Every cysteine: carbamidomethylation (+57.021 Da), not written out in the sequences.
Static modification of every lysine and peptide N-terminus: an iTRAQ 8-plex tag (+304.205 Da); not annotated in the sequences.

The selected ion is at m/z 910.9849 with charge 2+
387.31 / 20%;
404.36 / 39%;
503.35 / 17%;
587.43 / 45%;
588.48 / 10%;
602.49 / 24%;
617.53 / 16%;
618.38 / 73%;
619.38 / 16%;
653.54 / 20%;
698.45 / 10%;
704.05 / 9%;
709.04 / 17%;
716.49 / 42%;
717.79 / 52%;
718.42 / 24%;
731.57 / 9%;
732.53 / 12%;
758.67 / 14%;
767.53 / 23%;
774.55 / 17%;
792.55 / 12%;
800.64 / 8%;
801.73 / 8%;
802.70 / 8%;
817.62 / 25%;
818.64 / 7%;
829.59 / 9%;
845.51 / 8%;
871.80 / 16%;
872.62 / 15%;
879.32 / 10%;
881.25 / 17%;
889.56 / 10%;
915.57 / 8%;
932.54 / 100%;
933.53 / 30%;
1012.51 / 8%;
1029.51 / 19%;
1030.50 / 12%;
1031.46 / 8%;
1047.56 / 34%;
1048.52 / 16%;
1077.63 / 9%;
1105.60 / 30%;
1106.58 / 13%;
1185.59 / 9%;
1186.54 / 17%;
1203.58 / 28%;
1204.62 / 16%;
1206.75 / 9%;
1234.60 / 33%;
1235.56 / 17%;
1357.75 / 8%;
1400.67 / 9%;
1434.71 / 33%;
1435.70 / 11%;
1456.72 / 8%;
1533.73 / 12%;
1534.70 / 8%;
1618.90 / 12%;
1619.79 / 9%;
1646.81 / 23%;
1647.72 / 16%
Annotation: {"387.31": "y3", "587.43": "y5", "716.49": "y6", "845.51": "y7", "932.54": "y8", "1047.56": "y9", "1203.58": "y10", "602.49": "y10^2", "404.36": "b1", "503.35": "b2", "618.38": "b3", "774.55": "b4", "889.56": "b5", "1105.60": "b7", "1234.60": "b8", "653.54": "b9^2", "1434.71": "b10", "717.79": "b10^2", "1533.73": "b11", "767.53": "b11^2", "1646.81": "b12", "698.45": "y6-18", "915.57": "y8-17", "1029.51": "y9-18", "1185.59": "y10-18", "1400.67": "y12-17", "1077.63": "a7", "1618.90": "a12", "588.48": "y5+i", "619.38": "b3+i", "933.53": "y8+i", "1048.52": "y9+i", "1106.58": "b7+i", "1204.62": "y10+i", "1235.56": "b8+i", "1435.70": "b10+i", "1534.70": "b11+i", "1647.72": "b12+i"}
Assignment: VVDRDSEEAEVIR, very high, 99%
PTMs: only the fixed ones
Calculated monoisotopic mass: 1819.9583 Da
Intensity explained: 74%
Bonds covered: 12 of 12
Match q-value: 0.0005
Residues whose order the peaks leave open: none

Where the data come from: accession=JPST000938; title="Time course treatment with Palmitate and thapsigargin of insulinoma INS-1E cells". The sample was prepared from Rattus rattus. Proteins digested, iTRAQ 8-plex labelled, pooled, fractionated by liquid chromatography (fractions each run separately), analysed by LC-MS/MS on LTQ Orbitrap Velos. Sample conditions: material: INS-1E insulinoma cells; strain: INS-1E. Digest: trypsin. The instrument in this experiment was LTQ Orbitrap Velos; ions were fragmented by CID. Low-resolution MS/MS; allow 0.5 m/z on fragment masses.